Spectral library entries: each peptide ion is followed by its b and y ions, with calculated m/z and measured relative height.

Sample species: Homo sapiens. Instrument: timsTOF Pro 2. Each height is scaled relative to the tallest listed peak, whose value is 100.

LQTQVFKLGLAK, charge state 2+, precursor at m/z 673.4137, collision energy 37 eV
{242.150, 100} (b2+),
{331.234, 14} (y3+),
{343.198, 59} (b3+),
{388.255, 41} (y4+),
{471.256, 51} (b4+),
{501.340, 24} (y5+),
{570.325, 45} (b5+),
{629.434, 23} (y6+),
{717.393, 49} (b6+),
{776.503, 66} (y7+),
{875.571, 24} (y8+),
{958.572, 32} (b8+),
{1003.630, 14} (y9+),
{1015.594, 31} (b9+),
{1104.678, 82} (y10+),
{1232.736, 48} (y11+)

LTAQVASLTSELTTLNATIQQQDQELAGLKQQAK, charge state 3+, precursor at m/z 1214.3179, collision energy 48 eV
{414.235, 47} (b4+),
{474.267, 35} (y4+),
{513.303, 48} (b5+),
{584.340, 91} (b6+),
{602.362, 38} (y5+),
{671.372, 32} (b7+),
{784.456, 30} (b8+),
{856.950, 100} (y15++),
{885.504, 17} (b9+),
{1056.556, 30} (y19++),
{1101.579, 15} (b11+),
{1113.098, 36} (y20++),
{1214.146, 50} (y22++),
{1214.663, 67} (b12+),
{1270.688, 35} (y23++),
{1328.717, 32} (y12+),
{1335.209, 97} (y24++),
{1378.725, 20} (y25++),
{1429.249, 91} (y26++),
{1485.791, 73} (y27++),
{1529.307, 68} (y28++),
{1529.842, 62} (b15+),
{1564.825, 55} (y29++),
{1614.359, 74} (y30++)

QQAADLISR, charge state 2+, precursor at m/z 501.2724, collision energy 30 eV
{257.124, 17} (b2+),
{262.151, 37} (y2+),
{375.235, 49} (y3+),
{488.319, 100} (y4+),
{603.346, 73} (y5+),
{674.383, 37} (y6+),
{745.420, 98} (y7+),
{873.479, 16} (y8+)

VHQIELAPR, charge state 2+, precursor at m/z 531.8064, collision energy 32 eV
{237.135, 100} (b2+),
{272.172, 89} (y2+),
{343.209, 93} (y3+),
{365.193, 89} (b3+),
{456.293, 85} (y4+),
{585.336, 48} (y5+),
{607.320, 43} (b5+),
{698.420, 80} (y6+),
{791.441, 37} (b7+),
{826.478, 54} (y7+)

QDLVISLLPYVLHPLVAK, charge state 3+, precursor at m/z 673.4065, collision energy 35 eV
{244.093, 56} (b2+),
{357.177, 58} (b3+),
{438.787, 39} (y8++),
{456.245, 35} (b4+),
{520.319, 14} (y9++),
{527.355, 100} (y5+),
{568.845, 82} (y10++),
{569.329, 97} (b5+),
{656.361, 27} (b6+),
{664.414, 23} (y6+),
{777.498, 44} (y7+),
{876.567, 43} (y8+),
{1039.630, 12} (y9+),
{1136.683, 51} (y10+),
{1142.646, 12} (b10+),
{1249.767, 26} (y11+),
{1449.883, 12} (y13+)

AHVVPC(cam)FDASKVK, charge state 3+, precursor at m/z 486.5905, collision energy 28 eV
{209.103, 35} (b2+),
{246.181, 29} (y2+),
{308.172, 100} (b3+),
{374.276, 20} (y3+),
{397.724, 33} (y7++),
{407.240, 42} (b4+),
{461.308, 19} (y4+),
{504.293, 28} (b5+),
{526.266, 30} (y9++),
{532.345, 62} (y5+),
{647.372, 36} (y6+),
{664.324, 36} (b6+),
{794.441, 45} (y7+),
{954.471, 10} (y8+),
{1051.524, 5} (y9+)

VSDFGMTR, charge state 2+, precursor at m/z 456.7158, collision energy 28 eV
{276.167, 38} (y2+),
{407.207, 20} (y3+),
{464.229, 30} (y4+),
{611.297, 53} (y5+),
{726.324, 100} (y6+),
{813.356, 45} (y7+)

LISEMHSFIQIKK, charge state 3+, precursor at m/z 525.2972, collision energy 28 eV
{275.208, 47} (y2+),
{500.801, 47} (y8++),
{566.321, 40} (y9++),
{629.434, 39} (y5+),
{674.358, 100} (y11++),
{730.900, 49} (y12++),
{776.503, 55} (y6+),
{863.535, 41} (y7+),
{1000.594, 31} (y8+),
{1131.634, 62} (y9+),
{1260.677, 24} (y10+)

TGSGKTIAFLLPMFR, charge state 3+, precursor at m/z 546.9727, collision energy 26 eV
{275.644, 37} (y4++),
{432.235, 16} (b9++),
{453.228, 18} (y3+),
{532.273, 22} (b6+),
{545.319, 8} (b11++),
{550.281, 100} (y4+),
{645.357, 79} (b7+),
{663.365, 38} (y5+),
{716.394, 18} (b8+),
{776.449, 47} (y6+),
{863.462, 22} (b9+),
{976.546, 33} (b10+)